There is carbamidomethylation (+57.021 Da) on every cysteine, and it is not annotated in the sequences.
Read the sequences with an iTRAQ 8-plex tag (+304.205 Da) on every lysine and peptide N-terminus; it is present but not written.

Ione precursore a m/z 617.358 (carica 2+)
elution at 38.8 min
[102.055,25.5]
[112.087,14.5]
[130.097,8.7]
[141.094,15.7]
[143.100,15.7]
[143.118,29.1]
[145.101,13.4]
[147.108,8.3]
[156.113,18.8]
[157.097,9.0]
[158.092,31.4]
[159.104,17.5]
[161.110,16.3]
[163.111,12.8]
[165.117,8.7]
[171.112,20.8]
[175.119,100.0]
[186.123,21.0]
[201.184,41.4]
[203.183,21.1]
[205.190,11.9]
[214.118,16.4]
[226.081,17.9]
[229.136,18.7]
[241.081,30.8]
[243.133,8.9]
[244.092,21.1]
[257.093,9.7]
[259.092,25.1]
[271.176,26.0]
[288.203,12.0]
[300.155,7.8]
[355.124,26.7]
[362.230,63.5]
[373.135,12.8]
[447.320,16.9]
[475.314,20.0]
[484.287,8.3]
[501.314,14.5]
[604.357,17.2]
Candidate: GIEENVLR, 99%
Elemental formula: C46[13C]7H92N15[15N]O17
Theoretical neutral mass: 1232.7032 Da
Intensity explained: 47%
Cleavages seen: 6 of 7
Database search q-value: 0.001
Peak identities: 102.06 (Imm-E), 112.09 (Imm-R-NH3), 158.09 (y(1)-NH3), 175.12 (y(1)), 271.18 (y(2)-NH3), 288.20 (y(2)), 355.12 (int. EEN-H2O), 362.23 (b(1)), 373.14 (int. EEN), 447.32 (a(2)), 475.31 (b(2)), 484.29 (y(4)-NH3), 501.31 (y(4)), 604.36 (b(3))

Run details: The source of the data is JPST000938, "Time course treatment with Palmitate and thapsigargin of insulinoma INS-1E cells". Source species: Rattus rattus. Sample conditions: material: INS-1E insulinoma cells; strain: INS-1E. The protein sample was treated with trypsin for digestion. Setup: LTQ Orbitrap Velos, HCD.